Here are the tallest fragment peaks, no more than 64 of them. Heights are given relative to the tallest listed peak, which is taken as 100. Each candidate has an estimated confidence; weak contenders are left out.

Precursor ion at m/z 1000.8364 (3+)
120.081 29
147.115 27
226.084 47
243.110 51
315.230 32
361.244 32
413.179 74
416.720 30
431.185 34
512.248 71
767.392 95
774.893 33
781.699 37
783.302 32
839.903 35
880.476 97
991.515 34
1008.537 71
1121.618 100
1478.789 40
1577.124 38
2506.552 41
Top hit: SNQTVYQFIAENQNELLQLW(kyn)TDTLK
P(correct): 40%
Other candidates: n/a
Labelled peaks: 120.081 (imm(F)), 147.115 (y1), 243.110 (internal-NQ), 361.244 (y3), 413.179 (b4-H2O), 431.185 (b4), 512.248 (b5-H2O), 767.392 (y6), 880.476 (y7), 991.515 (y8-NH3), 1008.537 (y8), 1121.618 (y9)

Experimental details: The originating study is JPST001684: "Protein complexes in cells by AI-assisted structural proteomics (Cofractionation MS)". The sample was sourced from Bacillus subtilis subsp. subtilis str. 168. Conditions of this sample: strain: 168. Enzyme: trypsin. Tandem mass spectra were obtained on Q Exactive.